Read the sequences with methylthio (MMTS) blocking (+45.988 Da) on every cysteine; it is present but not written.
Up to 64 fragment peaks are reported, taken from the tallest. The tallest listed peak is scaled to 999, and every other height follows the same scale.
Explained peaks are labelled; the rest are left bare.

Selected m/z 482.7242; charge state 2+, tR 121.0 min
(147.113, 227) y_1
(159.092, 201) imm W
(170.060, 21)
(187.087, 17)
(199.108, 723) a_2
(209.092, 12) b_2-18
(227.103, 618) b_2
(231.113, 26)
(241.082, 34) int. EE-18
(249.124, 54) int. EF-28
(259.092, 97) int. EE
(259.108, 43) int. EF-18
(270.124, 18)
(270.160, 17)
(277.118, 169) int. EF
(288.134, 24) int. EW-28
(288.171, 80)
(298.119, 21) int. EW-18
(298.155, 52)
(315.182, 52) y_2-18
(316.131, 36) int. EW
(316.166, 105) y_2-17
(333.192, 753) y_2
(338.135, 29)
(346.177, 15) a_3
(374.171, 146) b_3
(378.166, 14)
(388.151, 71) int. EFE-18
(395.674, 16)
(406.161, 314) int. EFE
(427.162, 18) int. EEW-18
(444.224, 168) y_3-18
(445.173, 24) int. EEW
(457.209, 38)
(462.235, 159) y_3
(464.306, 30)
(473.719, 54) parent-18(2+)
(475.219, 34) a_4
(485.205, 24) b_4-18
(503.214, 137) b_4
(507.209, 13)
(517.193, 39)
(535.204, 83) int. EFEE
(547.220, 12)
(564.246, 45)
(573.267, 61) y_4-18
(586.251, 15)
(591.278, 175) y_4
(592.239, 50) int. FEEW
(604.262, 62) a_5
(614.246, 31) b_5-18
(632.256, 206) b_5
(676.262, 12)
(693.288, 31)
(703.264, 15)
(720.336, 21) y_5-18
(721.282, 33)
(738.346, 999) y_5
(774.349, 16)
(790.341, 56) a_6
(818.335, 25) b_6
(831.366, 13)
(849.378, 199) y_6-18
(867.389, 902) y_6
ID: PEFEEWK (near certain, 99%)
Precursor error: +0.1 ppm
Share of listed intensity explained: 92%
Bonds covered: 6 of 6
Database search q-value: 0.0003
Protein: DNA topoisomerase 2-alpha (Top2a, Q01320)
Observed mass: 963.434 Da
Termini: one end was not made by the enzyme

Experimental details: Organism: Mus musculus. Digest: trypsin. MS2 fragmentation method: HCD.